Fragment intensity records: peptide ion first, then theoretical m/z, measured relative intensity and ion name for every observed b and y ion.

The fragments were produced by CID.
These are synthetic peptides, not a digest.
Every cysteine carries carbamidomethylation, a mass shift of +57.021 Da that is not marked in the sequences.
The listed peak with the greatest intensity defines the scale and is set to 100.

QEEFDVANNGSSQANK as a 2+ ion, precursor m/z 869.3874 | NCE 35
[258.108,2] [b2],[261.156,4] [y2]
[332.193,11] [y3],[387.151,7] [b3]
[460.251,4] [y4],[534.219,4] [b4]
[545.268,1] [y11^2],[547.283,13] [y5]
[634.315,9] [y6],[649.246,13] [b5]
[676.315,3] [y13^2],[691.337,32] [y7]
[740.837,5] [y14^2],[748.315,18] [b6]
[805.380,36] [y8],[819.352,12] [b7]
[919.423,49] [y9],[933.395,6] [b8]
[990.460,100] [y10],[1047.438,5] [b9]
[1089.528,34] [y11],[1104.459,3] [b10]
[1191.491,4] [b11],[1204.555,27] [y12]
[1278.523,2] [b12],[1351.624,13] [y13]
[1406.582,6] [b13],[1477.619,5] [b14]
[1480.666,10] [y14],[1591.662,2] [b15]

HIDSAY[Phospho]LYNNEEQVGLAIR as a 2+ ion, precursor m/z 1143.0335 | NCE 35
[359.240,14] [y3],[366.177,13] [b3]
[453.209,4] [b4],[472.324,8] [y4]
[524.246,8] [b5],[529.346,66] [y5]
[579.237,2] [b9^2],[628.414,29] [y6]
[636.258,2] [b10^2],[756.473,38] [y7]
[767.276,52] [b6],[878.864,2] [b14^2]
[880.360,47] [b7],[881.414,8] [y14^2]
[885.515,46] [y8],[907.375,2] [b15^2]
[916.933,2] [y15^2],[960.449,1] [y16^2]
[963.917,3] [b16^2],[999.436,2] [b17^2]
[1014.558,32] [y9],[1017.962,2] [y17^2]
[1043.423,61] [b8],[1055.978,2] [b18^2]
[1074.504,5] [y18^2],[1128.601,42] [y10]
[1157.466,17] [b9],[1242.644,95] [y11]
[1271.509,21] [b10],[1400.552,29] [b11]
[1405.707,100] [y12],[1518.791,66] [y13]
[1529.594,27] [b12],[1657.653,24] [b13]
[1756.721,61] [b14],[1761.821,37] [y14]
[1813.743,7] [b15],[1832.858,12] [y15]
[1919.890,45] [y16],[1926.827,26] [b16]
[1997.864,14] [b17]

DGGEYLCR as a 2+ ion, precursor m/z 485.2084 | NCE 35
[173.056,4] [b2],[175.119,7] [y1]
[230.077,10] [b3],[306.152,2] [y4^2]
[335.150,35] [y2],[359.120,38] [b4]
[370.673,1] [y5^2],[399.184,9] [y6^2]
[427.695,4] [y7^2],[448.234,66] [y3]
[522.183,25] [b5],[611.297,100] [y4]
[635.267,14] [b6],[740.340,11] [y5]
[795.298,8] [b7],[797.361,10] [y6]

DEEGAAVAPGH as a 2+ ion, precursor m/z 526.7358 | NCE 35
[156.077,2] [y1],[213.098,2] [y2]
[245.077,10] [b2],[310.151,38] [y3]
[374.119,9] [b3],[381.188,100] [y4]
[404.701,6] [y9^2],[431.141,4] [b4]
[469.222,3] [y10^2],[480.257,45] [y5]
[502.178,31] [b5],[551.294,45] [y6]
[573.215,30] [b6],[622.331,6] [y7]
[672.284,82] [b7],[679.352,17] [y8]
[743.321,37] [b8],[808.395,13] [y9]

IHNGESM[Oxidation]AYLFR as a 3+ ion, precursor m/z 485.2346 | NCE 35
[175.119,4] [y1],[218.139,2] [y3^2]
[251.150,5] [b2],[276.132,3] [b5^2]
[299.671,20] [y4^2],[319.648,2] [b6^2]
[322.187,45] [y2],[335.190,12] [y5^2]
[365.193,2] [b3],[393.166,49] [b7^2]
[408.707,20] [y6^2],[422.215,10] [b4]
[428.685,85] [b8^2],[435.271,99] [y3]
[452.223,23] [y7^2],[510.216,54] [b9^2]
[545.255,2] [y9^2],[551.257,20] [b5]
[566.758,34] [b10^2],[598.335,92] [y4]
[602.277,8] [y10^2],[638.289,10] [b6]
[640.292,8] [b11^2],[669.372,100] [y5]
[670.806,32] [y11^2],[785.325,12] [b7]
[816.407,2] [y6],[856.362,23] [b8]
[903.439,1] [y7]

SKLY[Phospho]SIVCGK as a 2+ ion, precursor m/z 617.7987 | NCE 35
[204.134,7] [y2],[216.134,15] [b2]
[329.218,12] [b3],[330.144,1] [b5^2]
[364.165,51] [y3],[463.233,27] [y4]
[510.235,11] [y8^2],[516.235,1] [b8^2]
[544.746,2] [b9^2],[572.248,18] [b4]
[574.283,20] [y9^2],[576.317,9] [y5]
[659.280,3] [b5],[663.349,26] [y6]
[772.364,13] [b6],[871.432,29] [b7]
[906.379,57] [y7],[1019.463,100] [y8]
[1031.463,18] [b8],[1088.485,7] [b9]

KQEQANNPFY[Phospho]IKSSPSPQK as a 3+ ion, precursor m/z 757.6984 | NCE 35
[257.161,3] [b2],[278.658,2] [y5^2]
[293.153,2] [b5^2],[322.174,2] [y6^2]
[350.175,1] [b6^2],[365.690,1] [y7^2]
[372.224,16] [y3],[386.203,6] [b3]
[407.196,6] [b7^2],[429.738,6] [y8^2]
[455.723,8] [b8^2],[459.256,9] [y4]
[486.280,6] [y9^2],[514.262,3] [b4]
[529.257,14] [b9^2],[556.309,17] [y5]
[585.299,10] [b5],[607.794,12] [y10^2]
[643.341,23] [y6],[650.772,18] [b10^2]
[681.329,8] [y11^2],[699.342,18] [b6]
[707.314,13] [b11^2],[729.855,59] [y12^2]
[730.373,100] [y7],[771.361,2] [b12^2]
[786.877,21] [y13^2],[813.385,36] [b7]
[814.877,17] [b13^2],[843.898,14] [y14^2]
[858.468,35] [y8],[879.417,20] [y15^2]
[906.919,6] [b15^2],[910.438,6] [b8]
[943.446,5] [y16^2],[950.435,13] [b16^2]
[971.552,29] [y9],[998.962,37] [b17^2]
[1007.967,18] [y17^2],[1057.506,13] [b9]
[1062.991,63] [b18^2],[1071.996,10] [y18^2]
[1214.582,17] [y10],[1300.536,11] [b10]
[1361.650,4] [y11],[1413.620,16] [b11]
[1458.703,5] [y12],[1541.715,1] [b12]

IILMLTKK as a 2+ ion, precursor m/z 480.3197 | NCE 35
[147.113,2] [y1],[227.175,23] [b2]
[245.173,1] [y4^2],[275.208,1] [y2]
[340.259,7] [b3],[367.236,10] [y6^2]
[376.255,4] [y3],[423.778,7] [y7^2]
[471.300,15] [b4],[489.340,6] [y4]
[584.384,3] [b5],[620.380,19] [y5]
[685.432,3] [b6],[733.464,100] [y6]
[813.527,3] [b7],[846.548,4] [y7]

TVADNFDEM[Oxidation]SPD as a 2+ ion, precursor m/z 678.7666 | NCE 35
[201.123,5] [b2],[231.098,49] [y2]
[272.160,8] [b3],[318.130,28] [y3]
[387.187,6] [b4],[465.165,12] [y4]
[501.230,13] [b5],[594.208,22] [y5]
[648.299,58] [b6],[709.234,71] [y6]
[763.326,23] [b7],[856.303,21] [y7]
[892.368,16] [b8],[970.346,13] [y8]
[1039.404,41] [b9],[1085.373,21] [y9]
[1126.436,100] [b10],[1156.410,7] [y10]
[1223.489,2] [b11]

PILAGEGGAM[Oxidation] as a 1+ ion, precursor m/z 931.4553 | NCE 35
[324.228,3] [b3],[351.133,14] [y4]
[395.265,6] [b4],[480.176,4] [y5]
[537.197,37] [y6],[581.329,60] [b6]
[608.234,45] [y7],[638.351,10] [b7]
[695.372,18] [b8],[721.319,49] [y8]
[766.409,100] [b9],[834.403,1] [y9]

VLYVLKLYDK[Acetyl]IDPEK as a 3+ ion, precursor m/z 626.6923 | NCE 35
[213.160,5] [b2],[373.208,3] [y3]
[376.223,3] [b3],[443.729,1] [y7^2]
[475.292,2] [b4],[488.235,2] [y4]
[588.376,2] [b5],[601.319,2] [y5]
[639.379,2] [b10^2],[645.851,5] [y10^2]
[702.393,15] [y11^2],[751.927,12] [y12^2]
[753.434,3] [b12^2],[771.425,3] [y6]
[833.459,100] [y13^2],[890.001,3] [y14^2]